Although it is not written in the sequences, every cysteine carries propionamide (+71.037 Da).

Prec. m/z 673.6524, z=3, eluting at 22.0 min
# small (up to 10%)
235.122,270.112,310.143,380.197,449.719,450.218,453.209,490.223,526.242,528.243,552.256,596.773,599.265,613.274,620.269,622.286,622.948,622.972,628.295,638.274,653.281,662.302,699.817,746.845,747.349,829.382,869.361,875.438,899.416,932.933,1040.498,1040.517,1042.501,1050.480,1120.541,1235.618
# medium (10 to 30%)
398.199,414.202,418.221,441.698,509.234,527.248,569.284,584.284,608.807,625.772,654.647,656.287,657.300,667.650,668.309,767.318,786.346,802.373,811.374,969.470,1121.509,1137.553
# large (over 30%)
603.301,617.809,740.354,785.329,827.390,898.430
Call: GPDKEEEPPAAASHGQGWR, probability 99%
Mods: none; Elemental formula: C86H127N27O30; Precursor mass error: +5.5 ppm; Intensity explained: 79%; Cleavages seen: 15 of 18; Organism: Homo sapiens; Order not fixed by the main ion series: G15-Q16, G17-R19
Identified fragments:
mz,ion
270.11,b3+
380.20,b4-H2O+
398.20,b4+
414.20,y7++
418.22,y3+
441.70,b8++
449.72,y8++
490.22,b9++
509.23,b5-H2O+
527.25,b5+
552.26,b11-H2O++
569.28,y11++
596.77,b12++
599.27,PDKEE internal
603.30,y5+
608.81,y12-H2O++
617.81,y12++
628.30,a6+
638.27,b6-H2O+
654.65,y18+++
656.29,b6+
667.65,prec-H2O+++
699.82,b14-H2O++
740.35,y6+
746.85,y14++
747.35,y14++ iso1
767.32,b7-H2O+
785.33,b7+
802.37,y15-H2O++
811.37,y15++
827.39,y7+
898.43,y8+
932.93,y17++
969.47,y9+
1040.50,y10+
1050.48,b10+
1120.54,y11-NH3+
1121.51,b11+
1137.55,y11+

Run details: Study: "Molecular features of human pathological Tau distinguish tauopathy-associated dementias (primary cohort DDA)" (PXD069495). Source species: Homo sapiens. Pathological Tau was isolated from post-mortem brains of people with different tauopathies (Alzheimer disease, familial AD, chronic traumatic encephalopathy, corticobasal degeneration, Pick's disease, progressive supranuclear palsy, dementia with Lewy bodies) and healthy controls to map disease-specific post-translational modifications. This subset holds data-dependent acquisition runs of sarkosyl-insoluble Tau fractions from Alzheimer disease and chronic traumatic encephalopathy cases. Conditions of this sample: material: cerebral cortex; clinical group: chronic traumatic encephalopathy; extract: sarkosyl-insoluble fraction. The enzyme used for digestion was trypsin. Instrument used: timsTOF Pro.